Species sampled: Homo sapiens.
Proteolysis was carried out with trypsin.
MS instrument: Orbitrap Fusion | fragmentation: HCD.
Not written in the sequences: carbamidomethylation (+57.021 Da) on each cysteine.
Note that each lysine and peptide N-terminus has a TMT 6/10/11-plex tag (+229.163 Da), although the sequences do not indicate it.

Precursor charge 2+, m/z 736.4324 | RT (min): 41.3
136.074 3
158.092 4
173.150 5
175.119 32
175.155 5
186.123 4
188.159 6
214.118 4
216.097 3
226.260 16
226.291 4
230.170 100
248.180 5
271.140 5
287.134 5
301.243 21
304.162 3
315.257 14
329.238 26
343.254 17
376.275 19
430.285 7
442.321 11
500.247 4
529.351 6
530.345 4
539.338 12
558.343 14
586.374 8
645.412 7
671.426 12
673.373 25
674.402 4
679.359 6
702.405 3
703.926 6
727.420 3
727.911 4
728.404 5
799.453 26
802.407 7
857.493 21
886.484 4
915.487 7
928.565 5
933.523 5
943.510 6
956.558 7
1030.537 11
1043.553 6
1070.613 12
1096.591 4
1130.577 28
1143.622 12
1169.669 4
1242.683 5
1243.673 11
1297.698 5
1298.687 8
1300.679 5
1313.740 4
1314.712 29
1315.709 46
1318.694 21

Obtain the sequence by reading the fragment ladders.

A precursor at m/z 736.4324 with charge 2+ means a neutral mass of 1470.850 Da.

The y series goes from the C-terminus, and its starting value is water plus a proton (19.018):
y1 376.275: +357.257 = K(+229.16)
y2 539.338: +163.063 = Y
y3 702.405: +163.067 = Y
y4 799.453: +97.048 = P
y5 886.484: +87.031 = S
y6 943.510: +57.026 = G
y7 1030.537: +87.027 = S
y8 1143.622: +113.085 = L/I
Last y -> MH+ (whole peptide): 328.24 = V with the terminal +229.16

We read the b series from the N-terminus, starting from a proton (1.007):
b1 329.238: +328.231 = V with the terminal +229.16
b2 442.321: +113.083 = L/I
b3 529.351: +87.030 = S
b4 586.374: +57.023 = G
b 933.523: +347.149 = a gap, left open
b 1096.591: +163.068 = Y
From the last b ion up to MH+ less water: 357.26 = K(+229.16)

With a calculated mass of 1470.849 Da, VLSGSPYYK is the matched peptide. The mass differences alone cannot distinguish L from I.

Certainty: very strong, 99%
Matched peaks: 136.074 is Imm-Y | 230.170 is tag ion | 301.243 is a1 | 329.238 is b1 | 376.275 is y1 | 442.321 is b2 | 529.351 is b3 | 539.338 is y2 | 586.374 is b4 | 702.405 is y3 | 727.420 is precursor-H2O²⁺ | 727.911 is precursor-NH3²⁺ | 799.453 is y4 | 886.484 is y5 | 933.523 is b7 | 943.510 is y6 | 1030.537 is y7 | 1096.591 is b8 | 1143.622 is y8